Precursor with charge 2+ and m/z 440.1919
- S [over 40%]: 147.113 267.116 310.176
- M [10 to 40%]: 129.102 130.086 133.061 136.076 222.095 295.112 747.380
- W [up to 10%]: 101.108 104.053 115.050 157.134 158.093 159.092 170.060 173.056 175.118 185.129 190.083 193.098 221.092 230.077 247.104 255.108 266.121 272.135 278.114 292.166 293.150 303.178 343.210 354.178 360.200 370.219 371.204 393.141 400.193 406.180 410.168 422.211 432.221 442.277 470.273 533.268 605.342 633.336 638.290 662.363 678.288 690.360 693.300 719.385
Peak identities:
175.118	y1 +R
303.178	y3 +AG
432.221	y4 +E
533.268	y5 +T
693.300	y6 +C(cam)
158.093	y1-NH3
159.092	imm. W
Peptide call: WC(cam)TEAGR
P(correct): 90%
Modified residues: carbamidomethylation on C2
Molecular formula: C36H54N12O12S
Calculated mass: 878.3705 Da
Matched intensity: 3%
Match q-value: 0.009
Order not fixed by the main ion series: A5-G6

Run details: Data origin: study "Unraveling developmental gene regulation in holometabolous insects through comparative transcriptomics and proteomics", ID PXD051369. Taxon: Bombyx mori. Conditions of this sample: material: whole animal; time: egg, freshly laid (white); stage: egg. The peptides result from digestion with trypsin. How were the spectra acquired? On Orbitrap Exploris 480, using HCD.